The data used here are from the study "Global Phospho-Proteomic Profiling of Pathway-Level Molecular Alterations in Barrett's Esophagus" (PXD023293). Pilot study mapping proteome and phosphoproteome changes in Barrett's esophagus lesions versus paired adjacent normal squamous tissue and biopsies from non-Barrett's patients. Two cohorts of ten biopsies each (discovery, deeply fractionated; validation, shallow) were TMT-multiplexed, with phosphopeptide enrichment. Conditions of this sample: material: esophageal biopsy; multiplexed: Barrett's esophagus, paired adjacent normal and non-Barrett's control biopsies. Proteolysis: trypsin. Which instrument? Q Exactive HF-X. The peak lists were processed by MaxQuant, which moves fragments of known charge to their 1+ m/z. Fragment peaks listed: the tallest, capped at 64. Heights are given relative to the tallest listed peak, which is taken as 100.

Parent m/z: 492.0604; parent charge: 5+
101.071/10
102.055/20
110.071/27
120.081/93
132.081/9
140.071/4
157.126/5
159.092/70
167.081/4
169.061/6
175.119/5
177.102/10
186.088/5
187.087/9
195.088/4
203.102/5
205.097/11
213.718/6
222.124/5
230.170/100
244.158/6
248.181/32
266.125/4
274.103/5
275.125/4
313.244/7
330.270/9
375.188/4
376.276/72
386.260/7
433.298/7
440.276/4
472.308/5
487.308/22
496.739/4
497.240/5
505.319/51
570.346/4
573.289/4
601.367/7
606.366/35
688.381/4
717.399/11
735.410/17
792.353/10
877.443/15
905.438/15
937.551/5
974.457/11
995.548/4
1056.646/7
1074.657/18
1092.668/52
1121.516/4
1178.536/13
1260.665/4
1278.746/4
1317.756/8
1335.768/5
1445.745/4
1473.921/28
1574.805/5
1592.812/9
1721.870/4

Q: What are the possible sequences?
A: FGQGAHHGLSEGWK(+229.16)ETEK(+229.16)
Confidence in the match: 99%

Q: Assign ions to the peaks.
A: y1 +K(+229.16) 376.276, y2 +E 505.319, y3 +T 606.366, y4 +E 735.410, y5 +K(+229.16) 1092.668, y6 +W 1278.746, y7 +G 1335.768, b2 +FG 205.097, b8 792.353, b9 +L 905.438, b10(2+) +S 496.739, b11 +E 1121.516, b12 +G 1178.536, b14 +WK(+229.16) 1721.870, y2-H2O 487.308, y2-H2O(2+) 244.158, y4-H2O 717.399, y5-H2O 1074.657, y7-H2O 1317.756, b2-H2O 187.087, b10-H2O 974.457, a2 177.102, a9 877.443, GQ internal 186.088, HG internal 195.088, GAH internal 266.125, SEG internal 274.103, HH internal 275.125, GWK(+229.16) internal 601.367, imm. Q 101.071, imm. E 102.055, imm. H 110.071, imm. F 120.081, imm. W 159.092, whole tag 230.170, b10(2+) iso1 497.240

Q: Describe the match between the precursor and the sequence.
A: The calculated m/z equals 492.0603; accordingly, the error equals +0.3 ppm.

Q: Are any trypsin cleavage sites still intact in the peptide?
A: Yes, 1: after K14.

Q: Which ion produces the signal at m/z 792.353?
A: Ion: b8. m/z: 792.353. Corresponds to the first 8 residues (FGQGAHHG), charge 1+.

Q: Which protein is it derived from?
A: Suprabasin (SBSN, Q6UWP8), residues 206 to 223.